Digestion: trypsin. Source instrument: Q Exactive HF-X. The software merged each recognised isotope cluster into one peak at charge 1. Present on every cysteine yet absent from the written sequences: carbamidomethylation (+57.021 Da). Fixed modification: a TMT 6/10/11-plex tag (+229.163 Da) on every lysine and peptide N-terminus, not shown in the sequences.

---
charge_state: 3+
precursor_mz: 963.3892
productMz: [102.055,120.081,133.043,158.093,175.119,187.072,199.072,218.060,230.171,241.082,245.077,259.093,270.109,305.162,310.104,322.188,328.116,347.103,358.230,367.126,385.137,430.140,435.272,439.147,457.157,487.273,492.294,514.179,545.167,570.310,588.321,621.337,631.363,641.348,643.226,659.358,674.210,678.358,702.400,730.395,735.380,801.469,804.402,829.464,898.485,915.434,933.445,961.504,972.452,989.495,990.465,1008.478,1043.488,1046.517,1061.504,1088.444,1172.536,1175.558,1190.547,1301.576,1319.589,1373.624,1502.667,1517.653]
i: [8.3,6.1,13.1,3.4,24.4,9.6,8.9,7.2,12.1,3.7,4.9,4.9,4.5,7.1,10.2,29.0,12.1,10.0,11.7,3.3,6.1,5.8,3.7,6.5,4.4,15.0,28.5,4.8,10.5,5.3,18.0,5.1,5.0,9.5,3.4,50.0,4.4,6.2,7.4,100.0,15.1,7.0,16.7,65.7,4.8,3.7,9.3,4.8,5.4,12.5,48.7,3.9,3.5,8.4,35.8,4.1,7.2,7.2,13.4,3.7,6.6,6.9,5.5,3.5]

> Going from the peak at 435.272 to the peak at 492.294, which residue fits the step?
That is a gap of 57.022, so it matches glycine (G) (residue mass 57.021).

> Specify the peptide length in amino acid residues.
Length: 24 residues.

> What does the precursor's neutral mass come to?
It is 2887.146 Da, since (m/z − 1.00728) × 3 gives that value.

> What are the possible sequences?
* QETAAVCGET[Phospho]DEEAGES[Phospho]GGEGIFR	0.99

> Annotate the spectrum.
730.395 b5, 829.464 b6, 659.358 b4, 990.465 y10-98, 1061.504 y11-98, 322.188 y2, 492.294 y4, 175.119 y1, 588.321 b3, 804.402 y8-98, 735.380 y7, 487.273 b2, 1190.547 y12-98, 133.043 immonium C(cam), 989.495 b7, 230.171 cleaved tag, 358.230 b1, 347.103 internal CGE, 187.072 internal GE, 641.348 b4-18, 933.445 y9-98, 1046.517 b8, 102.055 immonium E, 702.400 a5, 1175.558 b9, 218.060 internal CG, 305.162 y2-17, 801.469 a6, 1373.624 b11-98, 1319.589 y13-98, 678.358 y6, 120.081 immonium F, 1502.667 b12-98, 570.310 b3-18, 621.337 y5, 631.363 a4, 245.077 internal DE, 259.093 internal EE, 961.504 a7, 1088.444 y10, 241.082 internal EE-18, 435.272 y3, 158.093 y1-17